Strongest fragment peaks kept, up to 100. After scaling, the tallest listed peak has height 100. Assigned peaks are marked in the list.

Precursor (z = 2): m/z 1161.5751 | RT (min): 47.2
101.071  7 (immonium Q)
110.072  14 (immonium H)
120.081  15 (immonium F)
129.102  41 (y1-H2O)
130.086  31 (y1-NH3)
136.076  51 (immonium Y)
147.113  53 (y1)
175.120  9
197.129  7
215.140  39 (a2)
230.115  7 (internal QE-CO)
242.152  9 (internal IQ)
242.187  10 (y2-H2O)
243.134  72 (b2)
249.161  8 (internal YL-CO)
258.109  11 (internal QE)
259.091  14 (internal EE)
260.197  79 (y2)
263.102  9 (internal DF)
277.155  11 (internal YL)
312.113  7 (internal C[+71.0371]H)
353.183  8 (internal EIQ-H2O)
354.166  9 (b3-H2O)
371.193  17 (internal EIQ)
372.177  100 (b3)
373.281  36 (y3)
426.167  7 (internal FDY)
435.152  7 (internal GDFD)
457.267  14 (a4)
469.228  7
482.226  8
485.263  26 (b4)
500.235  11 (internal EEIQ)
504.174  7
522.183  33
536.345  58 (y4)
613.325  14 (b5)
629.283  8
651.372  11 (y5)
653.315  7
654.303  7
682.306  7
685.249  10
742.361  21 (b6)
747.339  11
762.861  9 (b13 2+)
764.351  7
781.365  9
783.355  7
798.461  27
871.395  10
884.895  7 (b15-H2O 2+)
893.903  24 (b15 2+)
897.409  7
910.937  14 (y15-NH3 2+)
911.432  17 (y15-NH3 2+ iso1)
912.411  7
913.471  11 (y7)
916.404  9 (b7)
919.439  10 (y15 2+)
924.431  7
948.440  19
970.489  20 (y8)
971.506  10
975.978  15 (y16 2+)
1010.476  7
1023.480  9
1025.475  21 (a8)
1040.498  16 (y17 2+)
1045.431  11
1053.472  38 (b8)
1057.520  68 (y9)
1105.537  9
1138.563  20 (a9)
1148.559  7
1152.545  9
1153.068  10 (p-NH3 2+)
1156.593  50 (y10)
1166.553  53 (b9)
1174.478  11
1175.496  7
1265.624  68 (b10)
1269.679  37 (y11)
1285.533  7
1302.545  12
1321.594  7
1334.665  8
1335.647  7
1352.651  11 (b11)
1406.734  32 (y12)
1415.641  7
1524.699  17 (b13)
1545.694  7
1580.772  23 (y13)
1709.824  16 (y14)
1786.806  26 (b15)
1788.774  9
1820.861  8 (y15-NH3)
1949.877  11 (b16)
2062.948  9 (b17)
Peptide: LEEIQEC[+71.0371]HLVSGDFDYLLK (0.99)
Matched intensity: 80%
Backbone bonds with an ion: 17 of 18
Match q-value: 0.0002
Observed mass: 2321.136 Da
Order not fixed by the main ion series: L1-E2

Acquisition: Protease used: trypsin. Recorded on Q Exactive.